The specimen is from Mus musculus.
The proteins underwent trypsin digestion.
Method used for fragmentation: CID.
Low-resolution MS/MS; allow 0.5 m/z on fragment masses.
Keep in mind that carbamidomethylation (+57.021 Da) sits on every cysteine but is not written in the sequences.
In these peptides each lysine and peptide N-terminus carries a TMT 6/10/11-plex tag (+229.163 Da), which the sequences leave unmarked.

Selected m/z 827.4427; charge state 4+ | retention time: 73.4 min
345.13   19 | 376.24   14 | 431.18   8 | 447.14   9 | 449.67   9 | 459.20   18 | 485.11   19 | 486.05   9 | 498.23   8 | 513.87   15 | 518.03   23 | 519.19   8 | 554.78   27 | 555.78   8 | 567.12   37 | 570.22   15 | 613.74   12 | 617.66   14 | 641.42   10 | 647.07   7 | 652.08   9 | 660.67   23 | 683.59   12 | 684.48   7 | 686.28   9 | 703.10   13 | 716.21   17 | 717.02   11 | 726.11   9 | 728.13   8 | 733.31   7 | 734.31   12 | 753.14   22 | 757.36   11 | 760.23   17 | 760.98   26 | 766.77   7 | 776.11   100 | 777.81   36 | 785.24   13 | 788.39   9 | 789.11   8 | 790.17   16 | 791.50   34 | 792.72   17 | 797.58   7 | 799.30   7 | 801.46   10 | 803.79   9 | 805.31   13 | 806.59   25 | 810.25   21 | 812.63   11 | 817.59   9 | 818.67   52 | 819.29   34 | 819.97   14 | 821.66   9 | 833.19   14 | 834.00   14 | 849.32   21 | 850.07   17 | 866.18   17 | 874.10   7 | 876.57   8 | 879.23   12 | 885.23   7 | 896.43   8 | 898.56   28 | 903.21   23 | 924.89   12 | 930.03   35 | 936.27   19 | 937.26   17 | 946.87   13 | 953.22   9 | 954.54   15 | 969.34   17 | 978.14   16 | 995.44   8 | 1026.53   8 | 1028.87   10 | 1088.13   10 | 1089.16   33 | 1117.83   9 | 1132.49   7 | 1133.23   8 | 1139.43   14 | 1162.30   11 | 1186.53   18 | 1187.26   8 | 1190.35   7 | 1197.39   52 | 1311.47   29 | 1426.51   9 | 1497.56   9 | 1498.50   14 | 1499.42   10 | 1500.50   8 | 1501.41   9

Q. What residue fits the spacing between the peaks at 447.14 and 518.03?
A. Between the peaks lies a gap of 70.89, matching alanine (A), for which the residue mass is 71.04.

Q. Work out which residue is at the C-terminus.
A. Lysine (K).

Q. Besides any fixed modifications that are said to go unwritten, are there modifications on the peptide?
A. None.

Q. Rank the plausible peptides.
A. NIAITGVAYTSECFPCKPGTYAAK [high]

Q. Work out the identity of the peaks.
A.
y1	376.24
y2	447.14
y3	518.03
y3 isotope	519.19
b4	641.42
y8^2	647.07
y10^2	776.11
b6	799.30
b13^2	805.31
y7	936.27
b8	969.34
y15^2	1088.13
b9	1132.49

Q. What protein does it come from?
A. Endosome/lysosome-associated apoptosis and autophagy regulator 1 (Elapor1, A2AFS3), residues 259 to 282.

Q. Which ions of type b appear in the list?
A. b4, b6, b8, b9 and b13.